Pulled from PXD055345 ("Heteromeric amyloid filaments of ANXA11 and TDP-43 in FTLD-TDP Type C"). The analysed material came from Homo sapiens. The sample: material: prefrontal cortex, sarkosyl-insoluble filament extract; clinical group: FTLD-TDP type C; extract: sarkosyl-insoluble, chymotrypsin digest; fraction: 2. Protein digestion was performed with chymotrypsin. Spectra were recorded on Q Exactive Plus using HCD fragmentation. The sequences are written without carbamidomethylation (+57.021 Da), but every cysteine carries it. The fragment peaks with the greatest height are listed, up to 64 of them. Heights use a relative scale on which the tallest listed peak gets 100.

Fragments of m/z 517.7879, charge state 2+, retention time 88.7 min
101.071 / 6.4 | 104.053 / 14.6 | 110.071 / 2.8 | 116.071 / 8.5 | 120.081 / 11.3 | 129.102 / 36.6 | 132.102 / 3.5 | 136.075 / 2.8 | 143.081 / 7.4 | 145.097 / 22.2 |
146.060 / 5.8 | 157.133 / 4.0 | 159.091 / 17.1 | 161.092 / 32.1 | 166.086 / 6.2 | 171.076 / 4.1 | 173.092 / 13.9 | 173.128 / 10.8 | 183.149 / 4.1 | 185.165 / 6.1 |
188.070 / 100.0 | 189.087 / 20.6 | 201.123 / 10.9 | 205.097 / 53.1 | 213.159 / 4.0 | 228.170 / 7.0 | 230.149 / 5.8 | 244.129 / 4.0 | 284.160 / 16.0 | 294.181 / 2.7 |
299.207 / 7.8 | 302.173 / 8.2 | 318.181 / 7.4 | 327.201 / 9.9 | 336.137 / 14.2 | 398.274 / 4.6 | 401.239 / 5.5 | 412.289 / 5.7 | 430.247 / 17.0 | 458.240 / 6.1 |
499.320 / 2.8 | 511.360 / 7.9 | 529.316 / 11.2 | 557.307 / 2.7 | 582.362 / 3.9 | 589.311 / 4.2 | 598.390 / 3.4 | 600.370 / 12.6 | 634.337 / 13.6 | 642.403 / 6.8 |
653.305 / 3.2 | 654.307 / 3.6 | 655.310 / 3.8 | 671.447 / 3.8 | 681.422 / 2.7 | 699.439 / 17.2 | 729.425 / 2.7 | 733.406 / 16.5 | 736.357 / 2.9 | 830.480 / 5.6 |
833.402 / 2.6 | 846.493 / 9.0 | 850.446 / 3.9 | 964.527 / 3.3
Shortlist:
1. TSIVKAVMW	99%
PTMs: none
Elemental formula: C48H79N11O12S
Calculated monoisotopic mass: 1033.5630 Da
Explained intensity: 45%
Bonds covered: 6 of 8
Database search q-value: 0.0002
Measured neutral mass: 1033.561 Da
Ion assignments:
205.097,y_1
161.092,a_2
189.087,b_2
699.439,b_7
159.091,Imm-W
430.247,int KAVM
733.406,y_6
284.160,b_3-H2O
104.053,Imm-M
336.137,y_2
634.337,y_5
600.370,b_6
846.493,y_7
302.173,b_3
299.207,int VKA
412.289,int IVKA
830.480,b_8
401.239,b_4
398.274,int VKAV
171.076,b_2-H2O
582.362,b_6-H2O
671.447,a_7
681.422,b_7-H2O